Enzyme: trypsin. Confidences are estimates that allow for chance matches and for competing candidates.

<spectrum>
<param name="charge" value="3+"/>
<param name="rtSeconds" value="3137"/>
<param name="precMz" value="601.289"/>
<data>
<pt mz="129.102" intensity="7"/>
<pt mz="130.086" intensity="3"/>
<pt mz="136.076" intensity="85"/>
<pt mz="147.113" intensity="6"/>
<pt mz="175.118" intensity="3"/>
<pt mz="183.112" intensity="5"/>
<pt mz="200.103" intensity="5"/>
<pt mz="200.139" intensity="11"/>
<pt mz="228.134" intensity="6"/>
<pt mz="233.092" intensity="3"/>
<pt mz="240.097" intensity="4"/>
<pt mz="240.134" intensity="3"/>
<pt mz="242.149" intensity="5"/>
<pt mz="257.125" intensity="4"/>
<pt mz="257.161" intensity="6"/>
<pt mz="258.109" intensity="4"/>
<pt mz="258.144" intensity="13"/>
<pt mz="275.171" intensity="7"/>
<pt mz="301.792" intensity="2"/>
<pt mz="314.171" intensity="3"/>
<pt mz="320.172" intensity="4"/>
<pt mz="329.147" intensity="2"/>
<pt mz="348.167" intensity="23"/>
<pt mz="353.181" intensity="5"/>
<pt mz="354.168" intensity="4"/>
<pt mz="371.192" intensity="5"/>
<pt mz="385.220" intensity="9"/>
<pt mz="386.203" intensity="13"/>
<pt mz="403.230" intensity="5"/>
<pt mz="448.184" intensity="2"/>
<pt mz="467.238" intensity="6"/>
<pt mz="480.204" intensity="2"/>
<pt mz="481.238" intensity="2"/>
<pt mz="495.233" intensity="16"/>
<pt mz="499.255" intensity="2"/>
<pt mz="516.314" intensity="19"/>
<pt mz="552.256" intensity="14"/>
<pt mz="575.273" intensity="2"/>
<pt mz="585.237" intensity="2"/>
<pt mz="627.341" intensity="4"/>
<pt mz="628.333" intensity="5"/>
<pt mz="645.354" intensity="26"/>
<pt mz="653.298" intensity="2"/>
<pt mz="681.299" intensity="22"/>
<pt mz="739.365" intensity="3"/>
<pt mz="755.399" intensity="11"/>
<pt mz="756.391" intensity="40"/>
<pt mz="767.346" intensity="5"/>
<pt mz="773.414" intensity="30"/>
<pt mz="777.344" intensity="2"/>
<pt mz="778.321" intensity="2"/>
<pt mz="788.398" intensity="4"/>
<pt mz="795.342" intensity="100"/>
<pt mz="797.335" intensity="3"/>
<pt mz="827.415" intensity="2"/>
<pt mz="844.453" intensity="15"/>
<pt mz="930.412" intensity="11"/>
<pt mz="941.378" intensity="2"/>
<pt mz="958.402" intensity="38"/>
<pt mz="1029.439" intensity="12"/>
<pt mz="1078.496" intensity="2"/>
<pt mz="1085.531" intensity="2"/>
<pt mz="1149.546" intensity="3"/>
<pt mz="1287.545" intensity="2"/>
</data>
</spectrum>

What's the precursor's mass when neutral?
Taking the proton mass 1.00728 off the m/z and then multiplying by 3 gives 1800.845 Da.

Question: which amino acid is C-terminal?
K (lysine).

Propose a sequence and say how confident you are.
* (pyro)-QVHFGENYAQELQQK, 0.99

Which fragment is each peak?
129.102 y(1)-H2O+
130.086 y(1)-NH3+
136.076 imm. Y
147.113 y(1)+
183.112 a(2)+
200.103 int(AQ)
240.097 int(QE-H2O)
242.149 int(LQ)
257.125 int(QQ)
257.161 y(2)-H2O+
258.109 int(QE)
258.144 y(2)-NH3+
275.171 y(2)+
320.172 a(3)+
329.147 int(AQE)
348.167 b(3)+
353.181 int(QEL-H2O)
371.192 int(QEL)
385.220 y(3)-H2O+
386.203 y(3)-NH3+
403.230 y(3)+
448.184 int(FGEN)
467.238 a(4)+
495.233 b(4)+
499.255 int(QELQ)
516.314 y(4)+
552.256 b(5)+
627.341 y(5)-H2O+
628.333 y(5)-NH3+
645.354 y(5)+
681.299 b(6)+
755.399 y(6)-H2O+
756.391 y(6)-NH3+
767.346 a(7)+
773.414 y(6)+
778.321 b(7)-NH3+
795.342 b(7)+
844.453 y(7)+
930.412 a(8)+
941.378 b(8)-NH3+
958.402 b(8)+
1029.439 b(9)+

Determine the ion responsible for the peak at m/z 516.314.
At m/z 516.314: y(4)+, corresponding to the last 4 residues (LQQK), charge 1+.

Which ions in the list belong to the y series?
y1, y2, y3, y4, y5, y6 and y7.

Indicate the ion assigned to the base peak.
The annotation at m/z 795.342 is b(7)+, which stands for the first 7 residues (QVHFGEN), charge 1+.